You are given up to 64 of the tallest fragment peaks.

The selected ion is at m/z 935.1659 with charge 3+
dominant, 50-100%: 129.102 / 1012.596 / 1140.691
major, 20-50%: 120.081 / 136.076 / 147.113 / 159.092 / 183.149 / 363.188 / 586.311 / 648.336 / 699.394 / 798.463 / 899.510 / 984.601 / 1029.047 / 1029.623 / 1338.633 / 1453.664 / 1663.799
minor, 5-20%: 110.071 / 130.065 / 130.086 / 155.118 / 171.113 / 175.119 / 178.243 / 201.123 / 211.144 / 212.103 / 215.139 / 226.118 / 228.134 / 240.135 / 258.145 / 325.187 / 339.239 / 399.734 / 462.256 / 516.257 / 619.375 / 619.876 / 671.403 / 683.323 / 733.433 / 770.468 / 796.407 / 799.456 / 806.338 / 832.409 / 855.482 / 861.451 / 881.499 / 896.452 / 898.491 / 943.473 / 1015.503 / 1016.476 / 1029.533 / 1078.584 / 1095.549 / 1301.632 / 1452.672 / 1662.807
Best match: RFPNAIVTIKPIN(deam)GGESFNVWVSEK
Conf.: almost certain, 98%
Modifications: deamidation on N13 | Calculated monoisotopic mass: 2802.4705 Da | Error: +1.9 ppm | Explained intensity: 77% | Precursor neutral mass: 2802.476 Da
Labelled peaks: 147.113 y1, 363.188 y3, 462.256 y4, 648.336 y5, 861.451 y7, 1095.549 y9, 1338.633 y12, 1453.664 y13, 1663.799 y15, 832.409 y15++, 896.452 y16++, 586.311 b5, 699.394 b6, 798.463 b7, 399.734 b7++, 899.510 b8, 1012.596 b9, 1140.691 b10, 619.375 b11++, 733.433 b13++, 898.491 b17++, 1029.047 b19++, 1078.584 b20++, 129.102 y1-H2O, 130.086 y1-NH3, 258.145 y2-H2O, 881.499 b8-H2O, 671.403 a6, 770.468 a7, 984.601 a9, 183.149 internal PI-CO, 201.123 internal VT, 211.144 internal PI, 212.103 internal PN, 215.139 internal TI, 339.239 internal IKP, 120.081 Imm-F, 159.092 Imm-W, 619.876 b11++ iso1

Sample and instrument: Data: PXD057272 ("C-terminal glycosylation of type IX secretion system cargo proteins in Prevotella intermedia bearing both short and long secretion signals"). The sample material stems from Prevotella intermedia ATCC 25611 = DSM 20706. Recorded for this sample: strain: ATCC 25611; medium: brain-heart infusion and tryptic soy broth with hemin, vitamin K and cysteine; time: 24 h growth. The digest was prepared with trypsin. MS instrument: Orbitrap Fusion Lumos.